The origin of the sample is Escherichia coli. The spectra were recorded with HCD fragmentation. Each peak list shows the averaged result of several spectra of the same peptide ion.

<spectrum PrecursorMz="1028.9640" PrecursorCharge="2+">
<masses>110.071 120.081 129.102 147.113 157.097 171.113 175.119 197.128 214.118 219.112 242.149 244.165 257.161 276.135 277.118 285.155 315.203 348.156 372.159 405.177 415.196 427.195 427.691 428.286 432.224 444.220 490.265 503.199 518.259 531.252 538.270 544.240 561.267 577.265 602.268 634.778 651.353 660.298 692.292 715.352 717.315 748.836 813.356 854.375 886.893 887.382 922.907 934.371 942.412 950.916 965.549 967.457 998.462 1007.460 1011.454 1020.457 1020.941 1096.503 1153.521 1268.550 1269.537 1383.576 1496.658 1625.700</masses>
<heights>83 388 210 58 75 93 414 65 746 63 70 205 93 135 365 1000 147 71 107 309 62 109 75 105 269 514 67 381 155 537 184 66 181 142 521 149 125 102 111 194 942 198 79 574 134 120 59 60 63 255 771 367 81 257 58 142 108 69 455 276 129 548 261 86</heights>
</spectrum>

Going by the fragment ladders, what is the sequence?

Precursor m/z 1028.9640, charge 2+, neutral mass 2055.913 Da.

From the C-terminus, the y series, with water plus one proton (19.018) as its origin:
y1 175.119: +156.101 = R
y(n) 444.220: +269.101 = a gap, left open
y(n) 531.252: +87.032 = S
y(n) 660.298: +129.046 = E
y(n) 717.315: +57.017 = G
y(n) 854.375: +137.060 = H
y(n) 967.457: +113.082 = L/I
y(n) 1096.503: +129.046 = E
y(n) 1153.521: +57.018 = G
y(n) 1268.550: +115.029 = D
y(n) 1383.576: +115.026 = D
y(n) 1496.658: +113.082 = L/I
y(n) 1625.700: +129.042 = E
From the final y ion to the full peptide (MH+): 431.22 = a gap, left open

From a start of one proton (1.007), the b ions read from the N-terminal end:
b(n) 157.097: +156.090 = perhaps R, or G + V (order unknown)
b(n) 214.118: +57.021 = G
b(n) 285.155: +71.037 = A
b(n) 432.224: +147.069 = F
b(n) 561.267: +129.043 = E

The steps fix <gap 156.090>GAFELDDGELHGES<gap 269.101>R, where a mass stands for residues that they leave open. L stands for leucine or isoleucine, which have the same mass.

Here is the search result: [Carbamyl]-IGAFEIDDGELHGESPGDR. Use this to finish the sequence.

- [Carbamyl]-I: calculated 156.090, observed 156.090
- PGD: calculated 269.101, observed 269.101
Its calculated mass is 2055.913 Da, and the precursor gives 2055.913.

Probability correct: 99%
Peak annotations:
175.119: y1
444.220: y4
531.252: y5
660.298: y6
717.315: y7
854.375: y8
967.457: y9
1096.503: y10
1153.521: y11
577.265: y11++
1268.550: y12
634.778: y12++
1383.576: y13
692.292: y13++
1496.658: y14
748.836: y14++
1625.700: y15
813.356: y15++
886.893: y16++
950.916: y18++
157.097: b1
214.118: b2
285.155: b3
432.224: b4
561.267: b5
427.195: y4-NH3
942.412: y18-NH3++
129.102: a1
257.161: a3
1020.457: prec-NH3++
219.112: internal AF
276.135: internal GAF
277.118: internal FE
348.156: internal AFE
405.177: internal GAFE
110.071: Imm-H
120.081: Imm-F
887.382: y16++ 13C
1269.537: y12 13C